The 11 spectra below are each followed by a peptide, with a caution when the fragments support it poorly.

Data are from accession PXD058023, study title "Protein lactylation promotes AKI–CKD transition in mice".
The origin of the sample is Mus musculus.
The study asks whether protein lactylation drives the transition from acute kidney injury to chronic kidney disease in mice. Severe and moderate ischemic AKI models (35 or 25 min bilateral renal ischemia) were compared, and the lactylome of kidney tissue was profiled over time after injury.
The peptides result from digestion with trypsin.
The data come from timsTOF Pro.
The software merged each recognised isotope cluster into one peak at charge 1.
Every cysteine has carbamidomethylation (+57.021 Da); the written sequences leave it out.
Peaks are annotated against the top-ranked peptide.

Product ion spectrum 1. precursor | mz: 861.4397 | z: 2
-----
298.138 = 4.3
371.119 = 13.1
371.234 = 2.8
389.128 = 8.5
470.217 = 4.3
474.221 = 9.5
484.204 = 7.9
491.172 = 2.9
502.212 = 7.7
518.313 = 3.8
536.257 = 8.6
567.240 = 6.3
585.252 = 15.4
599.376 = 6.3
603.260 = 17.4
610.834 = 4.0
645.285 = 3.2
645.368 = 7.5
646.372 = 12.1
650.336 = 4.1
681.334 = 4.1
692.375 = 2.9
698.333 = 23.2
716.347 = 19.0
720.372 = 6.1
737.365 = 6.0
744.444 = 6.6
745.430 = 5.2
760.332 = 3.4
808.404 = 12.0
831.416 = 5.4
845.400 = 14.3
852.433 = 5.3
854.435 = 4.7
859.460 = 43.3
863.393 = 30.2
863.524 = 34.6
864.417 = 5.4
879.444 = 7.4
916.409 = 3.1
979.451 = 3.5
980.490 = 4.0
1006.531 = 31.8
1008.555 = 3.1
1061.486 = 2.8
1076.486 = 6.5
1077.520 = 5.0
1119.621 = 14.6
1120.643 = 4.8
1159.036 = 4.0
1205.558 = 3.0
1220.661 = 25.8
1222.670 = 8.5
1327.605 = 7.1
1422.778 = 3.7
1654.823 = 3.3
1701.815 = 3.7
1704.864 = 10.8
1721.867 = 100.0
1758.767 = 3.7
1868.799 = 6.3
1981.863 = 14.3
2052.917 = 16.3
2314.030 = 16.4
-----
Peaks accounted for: precursor at 1721.867, y6 at 859.460, y7 at 1006.531, y9 at 1220.661, b7-H2O at 698.333, b7 at 716.347, b6 at 603.260, b6-H2O at 585.252, y8 at 1119.621, b8-H2O at 845.400, b4-H2O at 371.119, a5 at 474.221, b4 at 389.128, b5-H2O at 484.204, b5 at 502.212, y4 at 645.368, y5 at 744.444, precursor-H2O++ at 852.433, b10 at 1077.520, y9++ at 610.834, b11 at 1205.558
Top hit: DADSITLFDVQQK[+86.0368]R, probability 90%
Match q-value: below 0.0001 | Species: Mus musculus | Measured neutral mass: 1720.865 Da

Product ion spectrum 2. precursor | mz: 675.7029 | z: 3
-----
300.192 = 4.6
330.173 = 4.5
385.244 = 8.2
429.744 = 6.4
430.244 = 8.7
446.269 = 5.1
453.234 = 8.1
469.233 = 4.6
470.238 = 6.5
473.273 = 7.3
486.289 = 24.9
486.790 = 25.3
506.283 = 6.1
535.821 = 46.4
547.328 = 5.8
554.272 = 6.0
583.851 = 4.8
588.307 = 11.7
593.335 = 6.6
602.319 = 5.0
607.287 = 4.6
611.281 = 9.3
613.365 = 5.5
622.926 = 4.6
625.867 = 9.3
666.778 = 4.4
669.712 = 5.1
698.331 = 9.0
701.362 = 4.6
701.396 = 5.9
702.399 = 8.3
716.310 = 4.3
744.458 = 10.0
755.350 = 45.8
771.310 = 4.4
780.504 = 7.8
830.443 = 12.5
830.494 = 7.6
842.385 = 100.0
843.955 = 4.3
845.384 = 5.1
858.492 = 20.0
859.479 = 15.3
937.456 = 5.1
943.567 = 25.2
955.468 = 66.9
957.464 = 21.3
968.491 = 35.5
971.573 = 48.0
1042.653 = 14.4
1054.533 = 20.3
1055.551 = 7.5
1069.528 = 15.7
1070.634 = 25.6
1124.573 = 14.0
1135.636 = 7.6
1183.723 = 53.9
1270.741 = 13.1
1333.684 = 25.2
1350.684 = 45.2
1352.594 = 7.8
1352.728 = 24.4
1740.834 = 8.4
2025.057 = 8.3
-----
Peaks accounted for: y8 at 842.385, y9 at 955.468, b9 at 1183.723, b7 at 971.573, b8++ at 535.821, y7 at 755.350, b8 at 1070.634, b7++ iso1 at 486.790, a7 at 943.567, b7++ at 486.289, y10 at 1054.533, b6 at 858.492, b10 at 1270.741, y6 at 698.331, y3 at 453.234, a6 at 830.494, b6++ at 429.744, y4 at 554.272, y9-H2O at 937.456, precursor-H2O+++ at 669.712, b9-NH3++ at 583.851, y9-H2O++ at 469.233, int(VLS) at 300.192, b15-NH3++ at 843.955
Top hit: RPLYK[+86.0368]NIVLSGGSTMFR, probability 85%
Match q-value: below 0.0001 | Species: Mus musculus | Measured neutral mass: 2024.087 Da

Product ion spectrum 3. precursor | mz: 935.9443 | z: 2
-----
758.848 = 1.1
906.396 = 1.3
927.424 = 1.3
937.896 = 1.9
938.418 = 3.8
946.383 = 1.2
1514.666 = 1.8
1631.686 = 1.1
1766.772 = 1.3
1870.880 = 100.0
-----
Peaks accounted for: precursor at 1870.880, y12 at 1514.666, precursor-NH3++ at 927.424, y7 at 946.383
Top hit: IKDPDAAK[+86.0368]PEDWDER, probability 35%
Measured neutral mass: 1869.874 Da

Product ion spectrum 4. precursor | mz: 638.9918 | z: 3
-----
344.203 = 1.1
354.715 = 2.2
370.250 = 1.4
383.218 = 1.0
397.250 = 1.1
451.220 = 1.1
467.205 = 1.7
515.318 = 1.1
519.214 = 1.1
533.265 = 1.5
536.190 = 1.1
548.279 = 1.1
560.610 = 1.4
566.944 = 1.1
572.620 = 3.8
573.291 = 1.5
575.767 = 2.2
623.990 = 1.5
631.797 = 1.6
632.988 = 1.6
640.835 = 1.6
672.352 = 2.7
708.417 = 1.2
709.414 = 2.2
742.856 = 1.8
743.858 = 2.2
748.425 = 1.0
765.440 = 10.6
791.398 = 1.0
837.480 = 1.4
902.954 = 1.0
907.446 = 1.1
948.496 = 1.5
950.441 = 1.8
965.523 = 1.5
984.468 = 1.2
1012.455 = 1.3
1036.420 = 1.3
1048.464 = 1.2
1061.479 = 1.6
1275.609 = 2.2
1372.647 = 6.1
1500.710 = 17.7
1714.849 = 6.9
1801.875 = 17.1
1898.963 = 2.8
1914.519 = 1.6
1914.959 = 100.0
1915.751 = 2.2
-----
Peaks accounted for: precursor at 1914.959, y13 at 1500.710, y15 at 1801.875, y7 at 765.440, y12 at 1372.647, b5 at 672.352, b9++ at 575.767, b13-H2O++ at 743.858, y6++ at 354.715, b7 at 950.441, b7-NH3++ at 467.205, b8-H2O at 1061.479, precursor-H2O+++ at 632.988, y9 at 965.523, y9-NH3 at 948.496, y6 at 708.417, b3-H2O at 397.250, y7++ at 383.218
Top hit: ITK[+72.0211]QEYDEAGPSIVHR, probability 40%
Measured neutral mass: 1913.954 Da

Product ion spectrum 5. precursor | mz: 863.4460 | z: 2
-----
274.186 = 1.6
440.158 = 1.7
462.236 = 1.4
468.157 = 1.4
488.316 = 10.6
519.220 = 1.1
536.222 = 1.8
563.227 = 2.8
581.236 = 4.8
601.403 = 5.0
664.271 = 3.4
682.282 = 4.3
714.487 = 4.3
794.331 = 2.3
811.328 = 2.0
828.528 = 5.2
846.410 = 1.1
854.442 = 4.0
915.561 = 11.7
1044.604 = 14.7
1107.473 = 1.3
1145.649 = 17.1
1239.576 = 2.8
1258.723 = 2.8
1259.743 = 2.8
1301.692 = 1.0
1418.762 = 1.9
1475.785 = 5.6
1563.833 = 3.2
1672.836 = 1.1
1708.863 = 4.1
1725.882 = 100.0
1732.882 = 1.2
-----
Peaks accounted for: precursor at 1725.882, y9 at 1145.649, y8 at 1044.604, y7 at 915.561, y3 at 488.316, y12 at 1475.785, y6 at 828.528, y4 at 601.403, b5 at 581.236, b6 at 682.282, y5 at 714.487, precursor-H2O++ at 854.442, b6-H2O at 664.271, b5-H2O at 563.227, y10 at 1258.723, b7 at 811.328, y11 at 1418.762, a4 at 440.158, y2 at 274.186, b4 at 468.157, b10-H2O at 1107.473
Top hit: YSGCLTESNLIK[+86.0368]VR, probability 90%
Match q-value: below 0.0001 | Species: Mus musculus | Measured neutral mass: 1724.877 Da

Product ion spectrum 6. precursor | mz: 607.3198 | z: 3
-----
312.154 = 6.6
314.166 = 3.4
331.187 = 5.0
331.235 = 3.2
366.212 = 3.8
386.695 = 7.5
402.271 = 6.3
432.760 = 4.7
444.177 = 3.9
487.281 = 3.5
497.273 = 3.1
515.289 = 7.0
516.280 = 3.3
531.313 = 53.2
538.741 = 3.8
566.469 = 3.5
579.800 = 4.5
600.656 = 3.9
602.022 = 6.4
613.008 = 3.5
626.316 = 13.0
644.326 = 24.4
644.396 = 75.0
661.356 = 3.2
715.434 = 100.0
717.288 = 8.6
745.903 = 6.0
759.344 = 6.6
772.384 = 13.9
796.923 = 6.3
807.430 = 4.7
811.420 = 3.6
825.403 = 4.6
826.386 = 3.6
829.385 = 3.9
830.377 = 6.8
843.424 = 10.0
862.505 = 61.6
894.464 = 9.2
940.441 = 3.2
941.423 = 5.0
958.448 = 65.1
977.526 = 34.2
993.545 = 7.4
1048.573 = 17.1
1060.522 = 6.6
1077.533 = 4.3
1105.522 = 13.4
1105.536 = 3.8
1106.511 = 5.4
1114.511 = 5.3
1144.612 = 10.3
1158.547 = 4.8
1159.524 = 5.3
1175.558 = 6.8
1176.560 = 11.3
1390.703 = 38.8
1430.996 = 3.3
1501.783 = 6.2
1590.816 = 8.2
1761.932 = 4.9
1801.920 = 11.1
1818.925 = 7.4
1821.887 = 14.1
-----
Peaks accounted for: y7 at 715.434, y6 at 644.396, b8 at 958.448, y8 at 862.505, y5 at 531.313, y9 at 977.526, b5 at 644.326, y10 at 1048.573, b6 at 772.384, b9 at 1105.522, b5-H2O at 626.316, b10 at 1176.560, b7 at 843.424, b6++ at 386.695, b4 at 515.289, y4 at 402.271, y13-H2O at 1501.783, b10-NH3 at 1159.524, b8-NH3 at 941.423, b10-H2O at 1158.547, b7-H2O at 825.403, b7-NH3 at 826.386, y10-NH3++ at 516.280, y3 at 331.235, b8-H2O at 940.441, b4-H2O at 497.273
Top hit: AQTK[+86.0368]EQADFAIEALAK, probability 25%; alternatively AQTK[+86.0368]EQADFALEALAK, probability 25%
Measured neutral mass: 1818.938 Da

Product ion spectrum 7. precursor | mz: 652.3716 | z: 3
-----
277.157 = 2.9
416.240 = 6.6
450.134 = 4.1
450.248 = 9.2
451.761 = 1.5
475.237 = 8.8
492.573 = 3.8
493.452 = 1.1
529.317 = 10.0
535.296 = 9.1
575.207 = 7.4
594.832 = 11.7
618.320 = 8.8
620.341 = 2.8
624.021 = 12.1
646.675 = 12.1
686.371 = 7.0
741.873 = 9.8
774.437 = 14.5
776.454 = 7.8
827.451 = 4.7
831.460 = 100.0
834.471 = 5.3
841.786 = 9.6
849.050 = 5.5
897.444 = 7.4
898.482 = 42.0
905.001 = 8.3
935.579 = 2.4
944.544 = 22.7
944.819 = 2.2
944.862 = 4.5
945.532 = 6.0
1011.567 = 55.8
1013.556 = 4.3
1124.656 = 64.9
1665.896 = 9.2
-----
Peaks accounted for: y8 at 831.460, b10 at 1124.656, b9 at 1011.567, b8 at 898.482, y9 at 944.544, y7 at 774.437, y10++ at 529.317, b17++ at 905.001, b7 at 827.451
Top hit: SPERPFLAILGGAK[+86.0368]VADK, probability 40%
Measured neutral mass: 1954.093 Da

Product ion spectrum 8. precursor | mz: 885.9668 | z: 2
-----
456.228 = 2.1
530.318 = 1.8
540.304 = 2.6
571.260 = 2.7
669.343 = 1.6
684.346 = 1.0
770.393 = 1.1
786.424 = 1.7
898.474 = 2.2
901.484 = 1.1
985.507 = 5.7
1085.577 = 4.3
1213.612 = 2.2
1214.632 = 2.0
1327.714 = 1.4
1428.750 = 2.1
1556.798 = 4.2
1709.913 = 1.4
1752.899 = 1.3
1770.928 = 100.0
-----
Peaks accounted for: precursor at 1770.928, y8 at 985.507, y13 at 1556.798, y5 at 571.260, b5-H2O at 540.304, y10 at 1213.612, y7 at 898.474, y4 at 456.228, b7 at 786.424, b6-H2O at 669.343, y13-NH3++ at 770.393, y6 at 684.346
Top hit: TLETIEVSK[+86.0368]IDGSHR, probability 90%
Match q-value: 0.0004 | Species: Mus musculus | Measured neutral mass: 1769.919 Da

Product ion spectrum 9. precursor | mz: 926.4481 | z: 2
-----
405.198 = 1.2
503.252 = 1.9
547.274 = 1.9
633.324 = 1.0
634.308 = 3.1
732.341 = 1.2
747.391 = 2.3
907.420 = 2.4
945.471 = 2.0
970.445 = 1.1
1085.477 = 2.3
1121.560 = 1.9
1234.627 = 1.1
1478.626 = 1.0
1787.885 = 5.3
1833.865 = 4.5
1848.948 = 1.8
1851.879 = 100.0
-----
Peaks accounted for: precursor at 1851.879, y6 at 634.308, y8 at 907.420, y7 at 747.391, b7 at 945.471, y5 at 547.274, y9 at 1121.560, y3 at 405.198, y10 at 1234.627
Top hit: LM[+15.9949]DQNLK[+86.0368]CLSAAEEK, probability 40%
Measured neutral mass: 1850.882 Da

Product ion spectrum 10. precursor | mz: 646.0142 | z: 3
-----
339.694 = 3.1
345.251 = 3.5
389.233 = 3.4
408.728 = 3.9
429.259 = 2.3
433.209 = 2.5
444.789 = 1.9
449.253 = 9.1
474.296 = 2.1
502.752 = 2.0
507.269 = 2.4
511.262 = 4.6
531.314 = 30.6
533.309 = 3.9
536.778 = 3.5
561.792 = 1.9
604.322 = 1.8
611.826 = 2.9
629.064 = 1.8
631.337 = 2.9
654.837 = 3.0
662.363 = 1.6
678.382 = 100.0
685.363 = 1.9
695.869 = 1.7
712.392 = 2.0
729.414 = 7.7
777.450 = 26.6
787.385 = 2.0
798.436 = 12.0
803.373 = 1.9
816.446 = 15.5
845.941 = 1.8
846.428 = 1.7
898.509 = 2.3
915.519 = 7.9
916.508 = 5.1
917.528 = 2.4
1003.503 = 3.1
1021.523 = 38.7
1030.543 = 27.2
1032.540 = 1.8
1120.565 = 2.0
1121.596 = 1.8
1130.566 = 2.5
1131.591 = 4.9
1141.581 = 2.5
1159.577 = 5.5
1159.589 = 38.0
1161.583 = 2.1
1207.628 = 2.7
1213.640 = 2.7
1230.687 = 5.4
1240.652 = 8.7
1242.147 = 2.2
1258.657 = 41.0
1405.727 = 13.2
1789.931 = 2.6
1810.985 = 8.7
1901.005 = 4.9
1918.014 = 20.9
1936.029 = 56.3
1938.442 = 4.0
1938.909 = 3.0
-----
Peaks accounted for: y6 at 678.382, precursor at 1936.029, b11 at 1258.657, y9 at 1021.523, b10 at 1159.589, y5 at 531.314, b9 at 1030.543, y7 at 777.450, b7 at 816.446, b12 at 1405.727, b7-H2O at 798.436, b8-H2O++ at 449.253, b11-H2O at 1240.652, b8 at 915.519, b6 at 729.414, a10 at 1131.591, y9++ at 511.262, b7++ at 408.728, y3 at 345.251, y7++ at 389.233, y6++ at 339.694, y9-H2O at 1003.503, y11 at 1207.628, b16 at 1789.931, int(EVFG) at 433.209, b10-H2O at 1141.581, b9-NH3++ at 507.269, y4 at 474.296, b6-NH3 at 712.392, y9-NH3++ at 502.752, b14-H2O++ at 787.385, b15++ at 845.941, y11++ at 604.322
Top hit: KIDASK[+86.0368]SVDEVFGEVVK, probability 90%
Species: Mus musculus | Measured neutral mass: 1935.021 Da

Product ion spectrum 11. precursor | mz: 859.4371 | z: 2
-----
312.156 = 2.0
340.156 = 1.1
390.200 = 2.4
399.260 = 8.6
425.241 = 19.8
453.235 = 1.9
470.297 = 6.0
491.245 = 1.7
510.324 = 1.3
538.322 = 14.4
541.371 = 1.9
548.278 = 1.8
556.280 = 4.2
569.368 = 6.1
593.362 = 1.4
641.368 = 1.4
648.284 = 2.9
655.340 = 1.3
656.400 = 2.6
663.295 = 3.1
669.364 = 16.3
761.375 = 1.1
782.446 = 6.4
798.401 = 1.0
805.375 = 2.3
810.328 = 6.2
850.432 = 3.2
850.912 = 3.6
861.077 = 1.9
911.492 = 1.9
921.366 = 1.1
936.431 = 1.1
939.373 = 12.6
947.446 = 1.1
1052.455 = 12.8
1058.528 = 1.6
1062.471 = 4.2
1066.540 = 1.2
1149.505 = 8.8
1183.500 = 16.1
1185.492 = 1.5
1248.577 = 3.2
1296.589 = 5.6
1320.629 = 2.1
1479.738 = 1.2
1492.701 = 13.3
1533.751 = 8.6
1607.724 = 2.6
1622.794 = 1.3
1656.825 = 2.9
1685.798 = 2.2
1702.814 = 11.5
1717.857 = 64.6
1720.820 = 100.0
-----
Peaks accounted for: precursor at 1717.857, y9 at 1149.505, y12 at 1533.751, b3 at 399.260, b5 at 569.368, b4 at 470.297, y8 at 1062.471, precursor-NH3++ at 850.912, y10 at 1248.577, precursor-H2O++ at 850.432, y5 at 648.284, b6 at 656.400, a5 at 541.371, y7 at 947.446, y6 at 761.375
Top hit: ALK[+86.0368]AVSDWIDEQEK, probability 40%
Measured neutral mass: 1716.860 Da